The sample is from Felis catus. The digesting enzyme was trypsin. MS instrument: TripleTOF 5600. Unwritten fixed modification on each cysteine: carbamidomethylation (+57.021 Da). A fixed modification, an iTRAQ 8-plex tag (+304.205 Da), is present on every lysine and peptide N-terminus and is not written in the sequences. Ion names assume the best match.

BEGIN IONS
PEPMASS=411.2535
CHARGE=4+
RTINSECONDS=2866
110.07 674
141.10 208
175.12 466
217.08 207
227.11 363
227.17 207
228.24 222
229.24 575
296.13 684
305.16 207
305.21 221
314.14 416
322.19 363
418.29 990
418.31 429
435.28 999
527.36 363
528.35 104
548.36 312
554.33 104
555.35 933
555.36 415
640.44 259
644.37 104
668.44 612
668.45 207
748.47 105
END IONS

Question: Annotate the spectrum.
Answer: 175.12 y1 | 322.19 y2 | 435.28 y3 | 548.36 y4 | 748.47 y6 | 418.29 b1 | 555.36 b2 | 668.44 b3 | 305.16 y2-NH3 | 527.36 a2 | 640.44 a3 | 227.17 int LL | 314.14 int PES | 110.07 Imm-H

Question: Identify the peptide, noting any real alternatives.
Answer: IHIPESLLIFR
Estimated probability: 99%
Other possibilities: -

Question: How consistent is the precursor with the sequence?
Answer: Error in ppm: -4.4 (calculated m/z 411.2553).